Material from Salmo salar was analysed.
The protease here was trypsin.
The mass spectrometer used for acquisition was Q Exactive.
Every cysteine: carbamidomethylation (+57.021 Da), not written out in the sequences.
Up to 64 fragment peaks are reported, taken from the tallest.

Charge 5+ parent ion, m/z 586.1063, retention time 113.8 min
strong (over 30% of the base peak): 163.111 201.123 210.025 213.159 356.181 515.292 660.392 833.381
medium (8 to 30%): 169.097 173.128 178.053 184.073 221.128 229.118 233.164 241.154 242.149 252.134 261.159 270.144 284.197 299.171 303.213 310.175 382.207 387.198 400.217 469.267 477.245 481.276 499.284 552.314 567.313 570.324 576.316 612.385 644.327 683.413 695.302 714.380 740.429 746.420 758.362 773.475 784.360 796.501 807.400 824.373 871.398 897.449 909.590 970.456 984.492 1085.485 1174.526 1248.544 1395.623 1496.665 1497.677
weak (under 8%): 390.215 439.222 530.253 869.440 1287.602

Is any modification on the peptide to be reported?
No.

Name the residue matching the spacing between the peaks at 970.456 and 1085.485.
gap=115.029; residue=aspartate (D); residue mass=115.027

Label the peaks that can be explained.
303.21 = y2 | 515.29 = y4 | 644.33 = y5 | 807.40 = y6 | 970.46 = y7 | 1085.49 = y8 | 1248.54 = y9 | 1395.62 = y10 | 1496.67 = y11 | 784.36 = y12++ | 299.17 = b3 | 400.22 = b4 | 499.28 = b5 | 570.32 = b6 | 683.41 = b7 | 740.43 = b8 | 824.37 = y13-NH3++ | 382.21 = b4-H2O | 481.28 = b5-H2O | 552.31 = b6-H2O | 242.15 = int AIG | 252.13 = int PAT-H2O | 270.14 = int PAT | 284.20 = int VAI | 695.30 = int PATFYD | 1497.68 = y11 isotope

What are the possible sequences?
AVQTVAIGLLQPAPATFYDYYEPDRK
Probability: 0.99